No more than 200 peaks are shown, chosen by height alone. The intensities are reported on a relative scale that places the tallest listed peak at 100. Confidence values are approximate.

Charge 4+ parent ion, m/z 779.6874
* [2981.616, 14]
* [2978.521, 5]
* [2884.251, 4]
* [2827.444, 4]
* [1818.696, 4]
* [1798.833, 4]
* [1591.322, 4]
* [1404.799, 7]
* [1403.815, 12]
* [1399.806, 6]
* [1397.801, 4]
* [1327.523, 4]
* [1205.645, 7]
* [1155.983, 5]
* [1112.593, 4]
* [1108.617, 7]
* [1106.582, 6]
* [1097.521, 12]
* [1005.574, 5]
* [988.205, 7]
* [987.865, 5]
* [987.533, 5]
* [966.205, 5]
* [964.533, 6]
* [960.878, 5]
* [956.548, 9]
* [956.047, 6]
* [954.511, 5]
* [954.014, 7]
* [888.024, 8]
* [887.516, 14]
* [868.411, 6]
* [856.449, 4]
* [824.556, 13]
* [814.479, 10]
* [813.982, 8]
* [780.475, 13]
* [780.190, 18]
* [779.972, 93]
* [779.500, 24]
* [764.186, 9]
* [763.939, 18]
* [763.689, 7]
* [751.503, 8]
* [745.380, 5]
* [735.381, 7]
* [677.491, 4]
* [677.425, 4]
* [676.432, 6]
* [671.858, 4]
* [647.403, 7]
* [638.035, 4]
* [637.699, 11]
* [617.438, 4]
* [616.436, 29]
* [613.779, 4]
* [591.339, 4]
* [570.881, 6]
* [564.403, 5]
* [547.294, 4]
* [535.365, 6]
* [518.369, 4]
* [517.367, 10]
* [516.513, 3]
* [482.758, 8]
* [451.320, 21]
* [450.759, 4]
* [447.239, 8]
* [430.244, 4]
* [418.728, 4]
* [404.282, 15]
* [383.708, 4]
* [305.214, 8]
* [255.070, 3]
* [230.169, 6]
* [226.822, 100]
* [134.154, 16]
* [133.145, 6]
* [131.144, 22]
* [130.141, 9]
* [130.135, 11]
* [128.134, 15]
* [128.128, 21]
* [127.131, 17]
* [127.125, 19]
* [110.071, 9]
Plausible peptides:
1. (+304.21)-AM(+15.99)IEAGAAAVHFEDQ(+0.98)LASVK(+304.21)K(+304.21) | 85%
Monoisotopic mass: 3114.7205 Da; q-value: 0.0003; Precursor neutral mass: 3114.720 Da; Order not fixed by the main ion series: A1-A9, E13-L16, S18-K20
Peak assignments:
y1	451.320
y4²⁺	535.365
y5²⁺	570.881
y9²⁺	813.982
y10²⁺	887.516
y11²⁺	956.047
y11³⁺	637.699
y12²⁺	1005.574
b9	1106.582
b10	1205.645
b11²⁺	671.858
parent-CH4SO⁴⁺	763.689
immonium H	110.071
cleaved tag	305.214
tag reporter	127.125
tag reporter	127.131
tag reporter	128.128
tag reporter	128.134
tag reporter	130.135
tag reporter	130.141
tag reporter	131.144
tag reporter	133.145
tag reporter	134.154
y11³⁺ 13C	638.035
parent-CH4SO⁴⁺ 13C	763.939
parent-CH4SO⁴⁺ 13C2	764.186
y9²⁺ 13C	814.479
y10²⁺ 13C	888.024
y11²⁺ 13C	956.548

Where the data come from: Proteins were digested with trypsin. The experiment used Orbitrap Fusion Lumos as its mass spectrometer.